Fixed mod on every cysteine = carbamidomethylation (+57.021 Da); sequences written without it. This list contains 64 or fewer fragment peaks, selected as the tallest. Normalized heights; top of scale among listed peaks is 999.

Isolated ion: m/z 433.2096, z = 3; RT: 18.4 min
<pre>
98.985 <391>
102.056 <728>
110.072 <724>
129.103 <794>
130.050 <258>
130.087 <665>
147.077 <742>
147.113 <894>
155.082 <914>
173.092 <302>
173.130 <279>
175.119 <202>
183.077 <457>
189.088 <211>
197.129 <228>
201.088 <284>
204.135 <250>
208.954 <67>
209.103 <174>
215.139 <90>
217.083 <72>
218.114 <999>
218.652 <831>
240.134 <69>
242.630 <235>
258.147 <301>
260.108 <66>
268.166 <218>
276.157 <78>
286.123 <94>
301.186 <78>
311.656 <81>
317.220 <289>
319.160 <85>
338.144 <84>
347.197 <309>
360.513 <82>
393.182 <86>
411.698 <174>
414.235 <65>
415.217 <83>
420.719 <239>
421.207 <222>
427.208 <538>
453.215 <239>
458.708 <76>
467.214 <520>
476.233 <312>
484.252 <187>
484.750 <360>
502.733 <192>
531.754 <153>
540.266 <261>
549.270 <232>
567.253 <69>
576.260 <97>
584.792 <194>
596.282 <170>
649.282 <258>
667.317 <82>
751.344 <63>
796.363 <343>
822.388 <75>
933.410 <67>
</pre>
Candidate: EAEQRAEHAEK
Probability correct: 99%
Modified residues: none
Elemental formula: C52H84N18O21
Calculated monoisotopic mass: 1296.6058 Da
Explained intensity: 55%
Bonds covered: 8 of 10
Taxon: Drosophila melanogaster
Precursor neutral mass: 1296.607 Da
Ions assigned:
a1: 102.056
Imm-H: 110.072
y1-18: 129.103
y1-17: 130.087
y1: 147.113
a2: 173.092
b2-18: 183.077
b2: 201.088
int(HA): 209.103
y4^2: 242.630
y2-18: 258.147
y2: 276.157
int(AEH): 338.144
y3: 347.197
y7^2: 420.719
prec-18^3: 427.208
b8-18^2: 467.214
y8-17^2: 476.233
y4: 484.252
y8^2: 484.750
b9-18^2: 502.733
y9-18^2: 540.266
y9^2: 549.270
b10-18^2: 567.253
b10^2: 576.260
y10^2: 584.792
b5-18: 596.282
b6-18: 667.317
b7-18: 796.363

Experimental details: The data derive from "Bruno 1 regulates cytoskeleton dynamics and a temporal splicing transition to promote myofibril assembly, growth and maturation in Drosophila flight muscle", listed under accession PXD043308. The sample was prepared from Drosophila melanogaster. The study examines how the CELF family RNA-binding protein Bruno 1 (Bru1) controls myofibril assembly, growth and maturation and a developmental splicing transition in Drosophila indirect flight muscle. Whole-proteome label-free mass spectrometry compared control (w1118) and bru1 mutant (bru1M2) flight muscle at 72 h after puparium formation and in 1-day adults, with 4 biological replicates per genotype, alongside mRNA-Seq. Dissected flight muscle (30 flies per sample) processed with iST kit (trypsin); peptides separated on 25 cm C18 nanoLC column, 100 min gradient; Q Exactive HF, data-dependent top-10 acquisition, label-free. Conditions of this sample: material: flight muscle. The proteins underwent trypsin digestion. Fragment spectra were generated by HCD and measured on Q Exactive HF.